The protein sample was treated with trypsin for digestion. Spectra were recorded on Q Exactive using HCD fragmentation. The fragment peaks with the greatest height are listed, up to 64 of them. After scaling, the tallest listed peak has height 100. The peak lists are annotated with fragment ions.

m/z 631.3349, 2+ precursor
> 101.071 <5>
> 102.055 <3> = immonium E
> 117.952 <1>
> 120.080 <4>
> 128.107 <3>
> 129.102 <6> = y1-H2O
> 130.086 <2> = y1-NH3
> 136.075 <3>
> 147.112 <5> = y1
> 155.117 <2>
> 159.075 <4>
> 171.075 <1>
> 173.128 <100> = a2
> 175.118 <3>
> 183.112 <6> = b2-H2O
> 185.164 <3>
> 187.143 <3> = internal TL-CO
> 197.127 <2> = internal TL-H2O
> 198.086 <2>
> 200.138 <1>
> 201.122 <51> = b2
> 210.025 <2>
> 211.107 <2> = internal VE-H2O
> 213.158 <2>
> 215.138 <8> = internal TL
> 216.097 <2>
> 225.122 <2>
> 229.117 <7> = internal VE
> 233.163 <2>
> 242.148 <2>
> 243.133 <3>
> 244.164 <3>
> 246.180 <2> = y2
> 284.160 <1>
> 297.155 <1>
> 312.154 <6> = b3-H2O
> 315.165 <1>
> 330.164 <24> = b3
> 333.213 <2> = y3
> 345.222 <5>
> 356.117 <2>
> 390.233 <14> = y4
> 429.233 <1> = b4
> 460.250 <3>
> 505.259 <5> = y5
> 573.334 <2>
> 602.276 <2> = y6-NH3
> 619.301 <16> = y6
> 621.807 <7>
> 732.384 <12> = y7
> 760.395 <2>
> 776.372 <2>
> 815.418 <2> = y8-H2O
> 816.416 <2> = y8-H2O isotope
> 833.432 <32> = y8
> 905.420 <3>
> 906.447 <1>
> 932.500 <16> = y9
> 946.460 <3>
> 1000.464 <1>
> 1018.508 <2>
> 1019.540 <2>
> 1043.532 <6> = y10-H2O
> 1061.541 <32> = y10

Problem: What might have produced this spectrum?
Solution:
  TVEVTLNDGSVK, confident